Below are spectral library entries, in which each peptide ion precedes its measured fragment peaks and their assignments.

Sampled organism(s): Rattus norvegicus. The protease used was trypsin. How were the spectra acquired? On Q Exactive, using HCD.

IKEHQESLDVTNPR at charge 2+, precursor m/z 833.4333
peak 175.119 I=25 y(1)
peak 241.599 I=18
peak 255.143 I=22 y(2)-NH3
peak 266.126 I=23
peak 267.108 I=30 internal-EH
peak 272.171 I=40 y(2)
peak 275.605 I=20
peak 300.819 I=26
peak 371.232 I=24 b(3)
peak 423.201 I=36
peak 480.294 I=22 a(4)
peak 487.259 I=26 y(4)
peak 508.287 I=28 b(4)
peak 586.331 I=87 y(5)
peak 636.337 I=21 b(5)
peak 701.355 I=28 y(6)
peak 777.887 I=21
peak 782.419 I=20
peak 814.434 I=25 y(7)
peak 901.470 I=67 y(8)
peak 1030.512 I=82 y(9)
peak 1080.527 I=37 b(9)
peak 1158.566 I=100 y(10)
peak 1295.624 I=43 y(11)
Confidence: confident